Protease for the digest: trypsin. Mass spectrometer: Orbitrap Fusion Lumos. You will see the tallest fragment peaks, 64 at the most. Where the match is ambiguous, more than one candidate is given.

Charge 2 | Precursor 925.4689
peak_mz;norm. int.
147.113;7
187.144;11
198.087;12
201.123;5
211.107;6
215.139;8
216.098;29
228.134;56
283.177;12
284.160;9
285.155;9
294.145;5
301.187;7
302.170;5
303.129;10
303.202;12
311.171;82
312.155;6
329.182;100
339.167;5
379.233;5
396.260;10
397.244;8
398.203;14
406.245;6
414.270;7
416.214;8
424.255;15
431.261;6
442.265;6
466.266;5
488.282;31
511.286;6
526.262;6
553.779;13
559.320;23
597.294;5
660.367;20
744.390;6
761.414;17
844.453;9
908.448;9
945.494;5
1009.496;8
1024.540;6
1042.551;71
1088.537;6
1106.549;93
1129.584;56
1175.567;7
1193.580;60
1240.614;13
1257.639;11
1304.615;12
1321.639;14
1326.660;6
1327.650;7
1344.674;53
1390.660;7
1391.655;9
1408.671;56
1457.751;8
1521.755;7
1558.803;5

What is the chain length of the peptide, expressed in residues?
Residues: 18.

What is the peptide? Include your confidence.
INTISQSPTM(ox)TTAGQGVK
Match confidence: almost certain, 99%

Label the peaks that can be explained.
y1 (147.113); y3 (303.202); y4 (431.261); y5 (488.282); y6 (559.320); y7 (660.367); y8 (761.414); y9 (908.448); y10 (1009.496); y11 (1106.549); y11(2+) (553.779); y12 (1193.580); y12(2+) (597.294); y13 (1321.639); y14 (1408.671); y15 (1521.755); b2 (228.134); b3 (329.182); b4 (442.265); b7 (744.390); y9-64 (844.453); y10-64 (945.494); y11-64 (1042.551); y11-18 (1088.537); y12-64 (1129.584); y12-18 (1175.567); y13-64 (1257.639); y13-17 (1304.615); y14-64 (1344.674); y14-18 (1390.660); y14-17 (1391.655); y15-64 (1457.751); y16-64 (1558.803); b2-17 (211.107); b3-18 (311.171); b3-17 (312.155); b4-18 (424.255); b5-18 (511.286); a3 (301.187); a4 (414.270); internal TI-28 (187.144); internal NT-18 (198.087); internal IS (201.123); internal TI (215.139); internal NT (216.098); internal TIS-18 (284.160); internal QGV (285.155); internal TIS (302.170); internal SQS (303.129); internal NTIS (416.214)

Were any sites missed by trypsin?
None were missed.

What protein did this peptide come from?
Enoyl-[acyl-carrier-protein] reductase [NADH] (CLI71_03155, A0A1P8JJZ2), residues 189 to 206; number of other genes with the same peptide: 4.